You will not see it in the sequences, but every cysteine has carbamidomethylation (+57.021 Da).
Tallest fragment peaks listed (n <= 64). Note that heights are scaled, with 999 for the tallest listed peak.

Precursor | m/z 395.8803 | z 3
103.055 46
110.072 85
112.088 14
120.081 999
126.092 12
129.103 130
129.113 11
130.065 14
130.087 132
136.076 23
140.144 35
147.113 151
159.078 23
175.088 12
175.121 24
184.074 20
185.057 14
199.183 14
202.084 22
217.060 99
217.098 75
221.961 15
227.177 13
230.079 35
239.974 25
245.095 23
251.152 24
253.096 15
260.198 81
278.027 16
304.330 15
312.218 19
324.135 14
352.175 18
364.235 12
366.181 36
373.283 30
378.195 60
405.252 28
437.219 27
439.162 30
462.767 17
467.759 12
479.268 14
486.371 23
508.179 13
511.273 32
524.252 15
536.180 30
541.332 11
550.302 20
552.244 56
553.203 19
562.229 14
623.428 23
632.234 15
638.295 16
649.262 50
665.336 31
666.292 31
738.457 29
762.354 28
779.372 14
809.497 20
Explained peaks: 110.072: imm(H); 120.081: imm(F); 129.103: y1-H2O; 130.087: y1-NH3; 147.113: y1; 199.183: internal LI-CO; 202.084: internal ND-CO; 227.177: internal LI; 230.079: internal ND; 245.095: b2-NH3; 251.152: internal HL; 253.096: internal DH; 260.198: y2; 312.218: y5^2; 324.135: internal ADH; 364.235: internal HLI; 366.181: internal DHL; 373.283: y3; 405.252: y7^2; 437.219: internal ADHL; 439.162: internal DADH; 462.767: y8^2; 479.268: internal DHLI; 486.371: y4; 623.428: y5; 738.457: y6; 809.497: y7
Possible peptides: {"FNDADHLILK": "99%"}
Calculated mass: 1184.6190 Da
Precursor error: +0.1 ppm
Species: Zea mays

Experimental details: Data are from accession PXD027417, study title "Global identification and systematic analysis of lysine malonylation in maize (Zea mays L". This sample is of Zea mays origin. Urea extraction of leaf protein, TCA precipitation, trypsin digestion, high-pH reversed-phase fractionation, anti-malonyllysine antibody enrichment; EASY-nLC 1000 nanoLC with Q Exactive Plus, data-dependent MS/MS. Digested with trypsin. MS instrument: Q Exactive Plus | fragmentation: HCD.